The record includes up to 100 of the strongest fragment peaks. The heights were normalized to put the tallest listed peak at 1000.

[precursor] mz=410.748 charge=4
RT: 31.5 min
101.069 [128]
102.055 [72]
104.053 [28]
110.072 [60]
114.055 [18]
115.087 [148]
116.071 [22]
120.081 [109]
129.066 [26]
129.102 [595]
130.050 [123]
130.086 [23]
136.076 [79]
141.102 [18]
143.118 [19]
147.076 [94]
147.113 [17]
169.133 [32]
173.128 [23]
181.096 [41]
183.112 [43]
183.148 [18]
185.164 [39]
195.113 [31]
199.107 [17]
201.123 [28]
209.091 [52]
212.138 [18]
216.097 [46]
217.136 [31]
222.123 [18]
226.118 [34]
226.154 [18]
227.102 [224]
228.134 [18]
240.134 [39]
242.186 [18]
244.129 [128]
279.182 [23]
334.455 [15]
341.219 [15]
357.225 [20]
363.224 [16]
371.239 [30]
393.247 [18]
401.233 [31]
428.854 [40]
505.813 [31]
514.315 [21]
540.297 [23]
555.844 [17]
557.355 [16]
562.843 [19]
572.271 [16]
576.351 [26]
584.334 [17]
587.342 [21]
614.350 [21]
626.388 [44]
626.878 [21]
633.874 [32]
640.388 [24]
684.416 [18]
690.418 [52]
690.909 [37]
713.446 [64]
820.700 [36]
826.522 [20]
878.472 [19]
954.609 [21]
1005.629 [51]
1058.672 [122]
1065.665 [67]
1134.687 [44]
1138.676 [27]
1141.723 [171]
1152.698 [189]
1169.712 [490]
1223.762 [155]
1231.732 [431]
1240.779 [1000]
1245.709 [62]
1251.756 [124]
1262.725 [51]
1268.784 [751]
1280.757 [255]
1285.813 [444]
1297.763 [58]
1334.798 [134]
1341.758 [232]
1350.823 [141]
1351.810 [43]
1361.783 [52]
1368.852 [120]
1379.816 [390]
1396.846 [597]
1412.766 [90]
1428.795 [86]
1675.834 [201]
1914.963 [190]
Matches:
1. LMRLAKLKSQVQPQ 99%
Mods: none | Theoretical neutral mass: 1638.9603 Da | Cleavages seen: 9 of 13 | Protein match: Lambda-crystallin homolog (CRYL1, Q9Y2S2) | Taxon: Homo sapiens | Order taken from the database: L1-R3, A5-K6, S9-Q10
Labelled peaks:
imm(Q)	101.069
imm(M)	104.053
y1-H2O	129.066
y1-NH3	130.050
y1	147.076
b3++	201.123
a2	217.136
y2-H2O	226.118
y2-NH3	227.102
y2	244.129
b6++	357.225
b3	401.233
b4	514.315
b10-H2O++	576.351
b11-NH3++	626.388
b12-NH3++	690.418
b6	713.446
b7	826.522
b8	954.609
a10	1141.723
b10-NH3	1152.698
b10	1169.712
a11	1240.779
b11-NH3	1251.756
b11	1268.784
a12	1368.852
b12-NH3	1379.816
b12	1396.846

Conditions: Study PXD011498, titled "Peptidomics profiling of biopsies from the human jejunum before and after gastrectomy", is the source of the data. Organism: Homo sapiens. Sample conditions: material: jejunum biopsy tissue; extract: peptides, guanidine HCl homogenate, acetonitrile precipitation, HLB solid phase extraction, reduced and alkylated. Sample preparation did not include digestion with a protease. Measurements were performed with Q Exactive as the instrument.